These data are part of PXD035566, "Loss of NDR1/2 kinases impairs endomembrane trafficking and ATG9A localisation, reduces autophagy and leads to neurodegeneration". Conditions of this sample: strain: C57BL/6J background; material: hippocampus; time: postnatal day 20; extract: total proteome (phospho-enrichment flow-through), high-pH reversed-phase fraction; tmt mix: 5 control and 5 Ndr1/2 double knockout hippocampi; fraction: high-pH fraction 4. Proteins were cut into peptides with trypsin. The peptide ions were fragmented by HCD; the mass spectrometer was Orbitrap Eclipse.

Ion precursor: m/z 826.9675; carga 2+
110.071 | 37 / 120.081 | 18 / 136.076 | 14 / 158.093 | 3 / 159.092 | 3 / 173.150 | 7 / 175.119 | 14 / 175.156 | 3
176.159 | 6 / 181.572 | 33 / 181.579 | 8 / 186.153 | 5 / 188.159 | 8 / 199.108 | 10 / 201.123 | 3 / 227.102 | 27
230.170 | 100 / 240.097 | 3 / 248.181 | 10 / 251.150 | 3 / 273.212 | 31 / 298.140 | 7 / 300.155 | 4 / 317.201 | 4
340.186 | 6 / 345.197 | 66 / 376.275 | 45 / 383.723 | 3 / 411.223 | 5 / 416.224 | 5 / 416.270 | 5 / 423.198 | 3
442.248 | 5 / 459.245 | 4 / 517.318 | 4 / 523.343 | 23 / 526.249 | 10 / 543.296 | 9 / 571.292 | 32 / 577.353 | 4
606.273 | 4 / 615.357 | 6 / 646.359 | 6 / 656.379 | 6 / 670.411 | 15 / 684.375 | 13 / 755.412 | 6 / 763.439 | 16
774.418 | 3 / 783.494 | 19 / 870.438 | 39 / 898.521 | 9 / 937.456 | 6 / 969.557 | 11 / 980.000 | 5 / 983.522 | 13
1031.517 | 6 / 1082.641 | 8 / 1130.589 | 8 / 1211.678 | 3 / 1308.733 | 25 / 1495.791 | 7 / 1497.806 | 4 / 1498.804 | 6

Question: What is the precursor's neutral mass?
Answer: Using (m/z − 1.00728) × 2, the mass is 1651.920 Da.

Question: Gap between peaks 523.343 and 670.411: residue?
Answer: The separation is 147.068, consistent with phenylalanine (F) at residue mass 147.068.

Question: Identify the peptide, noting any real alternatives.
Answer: [TMT6plex]-DPEIADLFFK[TMT6plex], probability 99%

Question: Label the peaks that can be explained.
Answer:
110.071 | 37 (?) / 120.081 | 18 (imm. F) / 136.076 | 14 (?) / 158.093 | 3 (?) / 159.092 | 3 (?) / 173.150 | 7 (?) / 175.119 | 14 (?) / 175.156 | 3 (?)
176.159 | 6 (?) / 181.572 | 33 (?) / 181.579 | 8 (?) / 186.153 | 5 (?) / 188.159 | 8 (?) / 199.108 | 10 (PE-CO internal) / 201.123 | 3 (?) / 227.102 | 27 (PE internal)
230.170 | 100 (tag ion) / 240.097 | 3 (?) / 248.181 | 10 (?) / 251.150 | 3 (?) / 273.212 | 31 (?) / 298.140 | 7 (?) / 300.155 | 4 (IAD internal) / 317.201 | 4 (a1)
340.186 | 6 (PEI internal) / 345.197 | 66 (b1) / 376.275 | 45 (y1) / 383.723 | 3 (?) / 411.223 | 5 (PEIA internal) / 416.224 | 5 (?) / 416.270 | 5 (?) / 423.198 | 3 (?)
442.248 | 5 (b2) / 459.245 | 4 (?) / 517.318 | 4 (?) / 523.343 | 23 (y2) / 526.249 | 10 (PEIAD internal) / 543.296 | 9 (a3) / 571.292 | 32 (b3) / 577.353 | 4 (?)
606.273 | 4 (?) / 615.357 | 6 (?) / 646.359 | 6 (y9-NH3^2+) / 656.379 | 6 (a4) / 670.411 | 15 (y3) / 684.375 | 13 (b4) / 755.412 | 6 (b5) / 763.439 | 16 (?)
774.418 | 3 (?) / 783.494 | 19 (y4) / 870.438 | 39 (b6) / 898.521 | 9 (y5) / 937.456 | 6 (?) / 969.557 | 11 (y6) / 980.000 | 5 (?) / 983.522 | 13 (b7)
1031.517 | 6 (?) / 1082.641 | 8 (y7) / 1130.589 | 8 (b8) / 1211.678 | 3 (y8) / 1308.733 | 25 (y9) / 1495.791 | 7 (?) / 1497.806 | 4 (?) / 1498.804 | 6 (?)